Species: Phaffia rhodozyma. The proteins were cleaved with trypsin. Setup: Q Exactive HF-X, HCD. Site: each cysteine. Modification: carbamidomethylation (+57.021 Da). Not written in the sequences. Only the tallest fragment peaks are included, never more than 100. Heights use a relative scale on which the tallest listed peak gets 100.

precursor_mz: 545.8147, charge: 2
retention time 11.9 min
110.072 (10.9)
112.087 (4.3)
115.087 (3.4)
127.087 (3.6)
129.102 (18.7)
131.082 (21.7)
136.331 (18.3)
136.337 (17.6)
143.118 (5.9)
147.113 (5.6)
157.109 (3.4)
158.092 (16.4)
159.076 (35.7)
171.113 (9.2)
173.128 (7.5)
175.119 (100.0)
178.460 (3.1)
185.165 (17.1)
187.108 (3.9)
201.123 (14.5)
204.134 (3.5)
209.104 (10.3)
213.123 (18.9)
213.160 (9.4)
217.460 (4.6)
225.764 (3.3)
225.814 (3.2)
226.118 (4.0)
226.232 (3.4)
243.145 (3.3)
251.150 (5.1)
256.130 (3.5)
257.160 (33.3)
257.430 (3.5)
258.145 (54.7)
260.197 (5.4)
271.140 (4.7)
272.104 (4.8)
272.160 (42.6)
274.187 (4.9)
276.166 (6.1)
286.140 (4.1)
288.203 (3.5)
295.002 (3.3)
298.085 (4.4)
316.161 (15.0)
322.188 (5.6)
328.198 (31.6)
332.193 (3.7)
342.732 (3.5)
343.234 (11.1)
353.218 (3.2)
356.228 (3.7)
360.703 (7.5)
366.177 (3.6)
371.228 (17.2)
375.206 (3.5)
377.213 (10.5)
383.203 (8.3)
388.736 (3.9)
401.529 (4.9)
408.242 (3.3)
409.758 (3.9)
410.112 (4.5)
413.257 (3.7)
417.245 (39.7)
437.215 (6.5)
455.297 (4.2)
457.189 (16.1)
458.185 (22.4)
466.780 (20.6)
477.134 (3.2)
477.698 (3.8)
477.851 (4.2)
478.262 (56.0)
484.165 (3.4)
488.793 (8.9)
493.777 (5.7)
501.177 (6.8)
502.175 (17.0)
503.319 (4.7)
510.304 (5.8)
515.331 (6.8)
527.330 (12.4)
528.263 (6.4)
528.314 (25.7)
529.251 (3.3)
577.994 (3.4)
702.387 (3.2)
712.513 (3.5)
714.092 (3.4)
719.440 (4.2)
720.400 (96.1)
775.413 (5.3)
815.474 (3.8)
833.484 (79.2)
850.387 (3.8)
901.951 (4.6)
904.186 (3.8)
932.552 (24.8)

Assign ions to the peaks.
imm(R-NH3) at 112.087, a2 at 131.082, int AV-CO at 143.118, y1-H2O at 157.109, y1-NH3 at 158.092, b2 at 159.076, int AV at 171.113, y1 at 175.119, int VI-CO at 185.165, int VI at 213.160, b3 at 258.145, y2 at 276.166, a4 at 343.234, b4-H2O at 353.218, int IK(+114.04) at 356.228, y5²⁺ at 360.703, b4 at 371.228, y3 at 377.213, y6²⁺ at 417.245, int VIK(+114.04) at 455.297, y7²⁺ at 466.780, y4 at 478.262, y5-H2O at 702.387, y5 at 720.400, y6 at 833.484, y7 at 932.552

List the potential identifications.
SAVIK(+114.04)TTTR [near certain, 99%]

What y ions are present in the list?
y1, y2, y3, y4, y5, y6 and y7.

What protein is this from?
26S proteasome regulatory subunit 6A (A0A0F7SF99), residues 142 to 150.

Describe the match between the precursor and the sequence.
Calculated m/z 545.8144 implies an error of +0.6 ppm.

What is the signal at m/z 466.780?
m/z 466.780: y7²⁺, the last 7 residues (VIKTTTR), charge 2+.